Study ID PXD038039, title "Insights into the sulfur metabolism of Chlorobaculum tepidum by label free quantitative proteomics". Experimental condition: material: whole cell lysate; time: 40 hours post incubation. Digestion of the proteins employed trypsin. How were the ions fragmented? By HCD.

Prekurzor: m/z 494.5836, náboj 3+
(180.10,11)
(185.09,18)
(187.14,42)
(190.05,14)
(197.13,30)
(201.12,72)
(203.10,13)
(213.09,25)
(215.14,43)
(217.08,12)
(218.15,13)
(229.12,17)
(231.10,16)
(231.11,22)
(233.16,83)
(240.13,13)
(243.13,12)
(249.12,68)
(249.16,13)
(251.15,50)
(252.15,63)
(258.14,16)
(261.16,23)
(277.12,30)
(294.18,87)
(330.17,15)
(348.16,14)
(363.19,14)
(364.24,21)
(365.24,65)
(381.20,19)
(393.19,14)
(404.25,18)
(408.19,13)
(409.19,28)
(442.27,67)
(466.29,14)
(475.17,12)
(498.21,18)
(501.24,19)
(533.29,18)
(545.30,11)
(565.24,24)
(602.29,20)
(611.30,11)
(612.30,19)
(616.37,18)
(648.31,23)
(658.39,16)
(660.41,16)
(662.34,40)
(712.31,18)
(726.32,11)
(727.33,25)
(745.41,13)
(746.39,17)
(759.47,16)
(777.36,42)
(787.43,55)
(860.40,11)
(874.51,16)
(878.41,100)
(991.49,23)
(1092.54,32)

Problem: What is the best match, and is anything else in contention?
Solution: LFETLTDEEKEK
Reliability: 99%

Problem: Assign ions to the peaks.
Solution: {"878.41": "y7", "233.16": "a2", "777.36": "y6", "662.34": "y5", "1092.54": "y9", "991.49": "y8", "261.16": "b2", "602.29": "y10-H2O^2+", "404.25": "y3", "533.29": "y4", "258.14": "y2-H2O", "330.17": "internal LTD", "475.17": "internal TDEE", "860.40": "y7-H2O", "611.30": "y10^2+"}

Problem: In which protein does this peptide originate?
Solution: EntD/Gsp/HetI/Sfp family protein (CT2196, Q8KAG6), residues 26 to 37.

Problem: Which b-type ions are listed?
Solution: b2.

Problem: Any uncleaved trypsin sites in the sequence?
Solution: 1, namely after K10.

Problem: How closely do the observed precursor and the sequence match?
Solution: The m/z should be 494.5838 in theory, so the error is -0.5 ppm.